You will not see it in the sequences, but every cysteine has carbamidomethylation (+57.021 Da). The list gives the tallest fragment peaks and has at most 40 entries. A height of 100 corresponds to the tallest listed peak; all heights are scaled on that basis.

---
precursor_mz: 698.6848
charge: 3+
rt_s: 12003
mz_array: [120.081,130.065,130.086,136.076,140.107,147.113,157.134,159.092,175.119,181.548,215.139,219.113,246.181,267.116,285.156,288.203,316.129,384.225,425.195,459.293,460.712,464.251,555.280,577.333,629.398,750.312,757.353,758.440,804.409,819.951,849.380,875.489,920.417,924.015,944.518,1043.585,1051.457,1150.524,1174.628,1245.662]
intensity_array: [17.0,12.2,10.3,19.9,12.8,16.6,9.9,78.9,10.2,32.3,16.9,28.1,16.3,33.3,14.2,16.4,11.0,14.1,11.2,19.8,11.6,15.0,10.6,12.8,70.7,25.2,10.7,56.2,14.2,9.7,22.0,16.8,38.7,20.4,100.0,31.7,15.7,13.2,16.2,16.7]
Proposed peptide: YMN[Deamidated]SGPVVAMVWEGLNVVK
Match probability: 90%
PTMs: deamidation on N3
Calculated monoisotopic mass: 2093.0326 Da
Precursor error: +0.0 ppm
Bonds covered: 10 of 18
Fragment ions: 130.086 y1-NH3; 136.076 immonium Y; 147.113 y1; 159.092 immonium W; 246.181 y2; 267.116 a2; 285.156 int. GLN; 316.129 int. WE; 384.225 int. GLNV; 459.293 y4; 464.251 y8-NH3^2; 629.398 y6; 750.312 b7; 758.440 y7; 849.380 b8; 920.417 b9; 944.518 y8; 1043.585 y9; 1051.457 b10; 1150.524 b11; 1174.628 y10; 1245.662 y11

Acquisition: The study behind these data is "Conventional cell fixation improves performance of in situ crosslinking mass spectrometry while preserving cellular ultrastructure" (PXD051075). Species listed for the study: Escherichia coli and Homo sapiens. Recorded for this sample: strain: A549; material: cells; treatment: 4% formaldehyde fixation; dose: 1 mM labeling reagent; time: 30 min labeling; medium: Ham's F-12K with 10% FBS. The proteins were cleaved with trypsin. Data were collected with HCD fragmentation on Orbitrap Eclipse.